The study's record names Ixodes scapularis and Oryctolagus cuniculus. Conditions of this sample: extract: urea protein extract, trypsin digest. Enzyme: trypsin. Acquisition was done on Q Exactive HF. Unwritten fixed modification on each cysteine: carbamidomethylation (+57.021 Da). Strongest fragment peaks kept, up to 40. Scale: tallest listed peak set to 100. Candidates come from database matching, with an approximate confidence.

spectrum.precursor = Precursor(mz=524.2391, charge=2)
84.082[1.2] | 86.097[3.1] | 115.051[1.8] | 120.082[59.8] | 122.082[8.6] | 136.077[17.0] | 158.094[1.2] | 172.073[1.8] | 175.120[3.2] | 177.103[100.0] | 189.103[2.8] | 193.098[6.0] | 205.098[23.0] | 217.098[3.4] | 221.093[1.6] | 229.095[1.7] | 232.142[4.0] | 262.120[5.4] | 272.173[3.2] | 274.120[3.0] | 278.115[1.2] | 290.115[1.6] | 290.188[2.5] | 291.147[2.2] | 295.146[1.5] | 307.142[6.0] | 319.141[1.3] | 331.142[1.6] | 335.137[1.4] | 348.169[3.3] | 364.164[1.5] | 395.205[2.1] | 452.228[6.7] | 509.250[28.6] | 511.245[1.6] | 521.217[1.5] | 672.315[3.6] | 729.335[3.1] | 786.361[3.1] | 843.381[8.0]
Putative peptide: GFGGGYGGYGR (confidence 99%)
Modified residues: none
Calculated monoisotopic mass: 1046.4570 Da
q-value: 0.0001
Order not fixed by the main ion series: G1-F2
Annotated peaks:
177.103: a2
120.082: imm. F
509.250: y5
205.098: b2
136.077: imm. Y
843.381: y9
452.228: y4
193.098: GY-CO internal
262.120: b3
232.142: y2
672.315: y6
175.120: y1
729.335: y7
786.361: y8
291.147: a4
395.205: y3
115.051: GG internal
172.073: GGG internal
221.093: GY internal
521.217: b6-H2O
335.137: GGGY internal
319.141: b4
158.094: y1-NH3
278.115: GGY internal